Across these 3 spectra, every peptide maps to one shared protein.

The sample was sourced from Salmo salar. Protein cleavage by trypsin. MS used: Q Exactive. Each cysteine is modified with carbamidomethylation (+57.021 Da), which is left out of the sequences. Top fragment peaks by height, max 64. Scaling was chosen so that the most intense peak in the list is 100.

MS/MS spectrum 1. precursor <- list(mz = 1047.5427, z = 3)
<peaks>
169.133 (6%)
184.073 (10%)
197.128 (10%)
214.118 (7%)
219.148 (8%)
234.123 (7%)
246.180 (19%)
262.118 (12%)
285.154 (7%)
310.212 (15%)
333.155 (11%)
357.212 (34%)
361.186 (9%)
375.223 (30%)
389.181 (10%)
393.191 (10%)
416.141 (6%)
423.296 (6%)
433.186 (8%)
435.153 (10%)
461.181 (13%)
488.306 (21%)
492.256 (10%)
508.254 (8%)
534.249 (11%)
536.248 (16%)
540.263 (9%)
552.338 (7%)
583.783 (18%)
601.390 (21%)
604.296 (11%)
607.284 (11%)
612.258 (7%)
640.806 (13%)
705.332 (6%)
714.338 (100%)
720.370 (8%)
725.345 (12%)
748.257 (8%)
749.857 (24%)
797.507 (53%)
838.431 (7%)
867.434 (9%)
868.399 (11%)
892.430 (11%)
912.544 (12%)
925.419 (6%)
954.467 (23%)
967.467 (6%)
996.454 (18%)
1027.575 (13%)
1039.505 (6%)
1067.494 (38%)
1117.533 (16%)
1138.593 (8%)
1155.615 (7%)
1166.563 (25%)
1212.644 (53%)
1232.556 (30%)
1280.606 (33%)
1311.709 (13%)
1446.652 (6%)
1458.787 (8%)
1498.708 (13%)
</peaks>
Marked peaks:
246.180 → y2
375.223 → y3
488.306 → y4
601.390 → y5
797.507 → y7
912.544 → y8
1027.575 → y9
1155.615 → y10
1212.644 → y11
1311.709 → y12
1458.787 → y13
389.181 → b4
536.248 → b5
868.399 → b9
925.419 → b10
996.454 → b11
1067.494 → b12
1166.563 → b13
1280.606 → b14
1498.708 → b16
357.212 → y3-H2O
1138.593 → y10-NH3
361.186 → a4
508.254 → a5
169.133 → PV-CO internal
197.128 → PV internal
214.118 → VN internal
234.123 → NF-CO internal
262.118 → NF internal
285.154 → AVN internal
310.212 → PVL internal
333.155 → NFA internal
416.141 → GQDD internal
423.296 → PVLI internal
552.338 → PVLIE internal
Best hit: YGPAFGGFAGAAVNFALAFVGQDDPVLIEVK, almost certain

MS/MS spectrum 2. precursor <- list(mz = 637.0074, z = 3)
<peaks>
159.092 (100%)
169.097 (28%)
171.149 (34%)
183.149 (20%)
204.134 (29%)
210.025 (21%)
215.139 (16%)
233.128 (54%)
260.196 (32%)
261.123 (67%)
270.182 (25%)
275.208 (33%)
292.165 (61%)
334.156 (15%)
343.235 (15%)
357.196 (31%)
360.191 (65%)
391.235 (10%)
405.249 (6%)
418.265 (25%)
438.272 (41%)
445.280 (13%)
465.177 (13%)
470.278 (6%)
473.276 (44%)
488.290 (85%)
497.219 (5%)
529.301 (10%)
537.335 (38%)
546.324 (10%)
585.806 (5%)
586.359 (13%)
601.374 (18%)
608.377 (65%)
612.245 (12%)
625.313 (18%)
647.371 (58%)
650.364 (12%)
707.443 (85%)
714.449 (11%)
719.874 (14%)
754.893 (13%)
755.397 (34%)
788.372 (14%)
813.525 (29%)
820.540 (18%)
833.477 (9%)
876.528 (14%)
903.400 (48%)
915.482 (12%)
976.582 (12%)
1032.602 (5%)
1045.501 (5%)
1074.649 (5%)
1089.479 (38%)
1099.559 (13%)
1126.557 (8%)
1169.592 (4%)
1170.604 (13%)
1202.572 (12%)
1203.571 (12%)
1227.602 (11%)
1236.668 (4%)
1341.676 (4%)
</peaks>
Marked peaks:
275.208 → y2
438.272 → y3
537.335 → y4
608.377 → y5
707.443 → y6
820.540 → y7
292.165 → b2
625.313 → b4
788.372 → b5
903.400 → b6
1089.479 → b7
1202.572 → b8
270.182 → VAV internal
391.235 → VYK internal
465.177 → WYD internal
470.278 → WIVA internal
497.219 → YFW internal
612.245 → FWYD internal
159.092 → W immonium
1203.571 → b8 isotope
Best hit: KYFWYDWIVAVYKK, almost certain

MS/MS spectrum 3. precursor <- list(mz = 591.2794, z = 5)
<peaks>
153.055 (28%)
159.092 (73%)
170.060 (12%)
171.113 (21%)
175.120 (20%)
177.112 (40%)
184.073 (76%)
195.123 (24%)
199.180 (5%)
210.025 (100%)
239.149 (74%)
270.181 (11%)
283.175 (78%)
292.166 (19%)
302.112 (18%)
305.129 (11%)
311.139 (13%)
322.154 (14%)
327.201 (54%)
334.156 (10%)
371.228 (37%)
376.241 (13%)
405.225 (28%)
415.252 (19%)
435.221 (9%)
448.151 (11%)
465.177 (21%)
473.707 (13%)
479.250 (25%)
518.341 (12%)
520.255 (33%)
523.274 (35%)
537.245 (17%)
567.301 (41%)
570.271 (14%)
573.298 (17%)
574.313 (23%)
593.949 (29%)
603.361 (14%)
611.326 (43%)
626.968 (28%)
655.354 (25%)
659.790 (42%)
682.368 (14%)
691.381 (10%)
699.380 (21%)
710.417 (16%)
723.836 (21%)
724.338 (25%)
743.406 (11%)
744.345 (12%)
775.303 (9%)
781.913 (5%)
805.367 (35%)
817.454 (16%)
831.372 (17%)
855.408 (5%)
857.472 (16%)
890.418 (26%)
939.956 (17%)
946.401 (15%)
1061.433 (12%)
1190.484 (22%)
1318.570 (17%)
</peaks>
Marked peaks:
175.120 → y1
405.225 → y3
520.255 → y4
744.345 → y6
831.372 → y7
946.401 → y8
473.707 → y8++
1061.433 → y9
1190.484 → y10
1318.570 → y11
659.790 → y11++
723.836 → y12++
805.367 → y13++
537.245 → y13+++
570.271 → y14+++
890.418 → y15++
593.949 → y15+++
939.956 → y16++
626.968 → y16+++
311.139 → b2
775.303 → b5
270.181 → VAV internal
465.177 → WYD internal
159.092 → W immonium
724.338 → y12++ isotope
Best hit: YFWYDWIVAVYKKEDDSSHDMVR, almost certain

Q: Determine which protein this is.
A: EGF-like domain-containing protein (LOC106606371, A0A1S3S0Q1).

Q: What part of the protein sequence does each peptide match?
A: YGPAFGGFAGAAVNFALAFVGQDDPVLIEVK (73-103), KYFWYDWIVAVYKK (310-323), YFWYDWIVAVYKKEDDSSHDMVR (311-333).

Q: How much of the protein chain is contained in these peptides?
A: Residue count: 55 covered of 512 total (11%).